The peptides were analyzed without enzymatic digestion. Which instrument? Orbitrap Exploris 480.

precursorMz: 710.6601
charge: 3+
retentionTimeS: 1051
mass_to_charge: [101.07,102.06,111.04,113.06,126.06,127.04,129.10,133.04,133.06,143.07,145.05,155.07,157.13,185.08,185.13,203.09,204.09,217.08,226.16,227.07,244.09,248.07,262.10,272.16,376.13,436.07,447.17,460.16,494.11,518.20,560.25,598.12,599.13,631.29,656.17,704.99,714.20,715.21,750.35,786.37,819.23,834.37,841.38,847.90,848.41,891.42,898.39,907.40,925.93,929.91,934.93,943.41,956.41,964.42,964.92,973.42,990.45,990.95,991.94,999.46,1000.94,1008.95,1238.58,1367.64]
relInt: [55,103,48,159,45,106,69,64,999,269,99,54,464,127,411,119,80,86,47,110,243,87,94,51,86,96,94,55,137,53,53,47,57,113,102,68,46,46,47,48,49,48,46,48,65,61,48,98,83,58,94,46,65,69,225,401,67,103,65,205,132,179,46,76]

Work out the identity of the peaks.
101.07 is imm. Q; 102.06 is imm. E; 133.04 is imm. C(cam); 133.06 is y1; 157.13 is a2; 185.13 is b2; 217.08 is internal SE; 226.16 is internal PK; 244.09 is y2-H2O; 248.07 is internal SC(cam); 262.10 is y2; 272.16 is b3; 376.13 is internal SC(cam)Q; 447.17 is internal ASC(cam)Q; 560.25 is b5; 631.29 is b6; 704.99 is precursor-NH3+++; 750.35 is y13++; 841.38 is y15-NH3++; 847.90 is b15++; 848.41 is b15++ M+1; 891.42 is b16++; 925.93 is b17-H2O++; 929.91 is y16++; 934.93 is b17++; 964.42 is y17-H2O++; 964.92 is y17-NH3++; 973.42 is y17++; 990.45 is b18-H2O++; 990.95 is b18-NH3++; 999.46 is b18++; 1008.95 is y18++

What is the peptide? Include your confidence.
LASC(cam)QAPKTFKSC(cam)SQSSEN
ID confidence: high, 99%

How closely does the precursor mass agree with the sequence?
Theoretical m/z = 710.6579, thus error = +3.2 ppm.

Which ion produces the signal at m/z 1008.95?
The identity of the m/z 1008.95 peak is y18++: the last 18 residues (ASCQAPKTFKSCSQSSEN), charge 2+.

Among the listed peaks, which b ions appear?
b2, b3, b5, b6, b15, b16, b17 and b18.

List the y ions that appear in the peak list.
y1, y2, y13, y16, y17 and y18.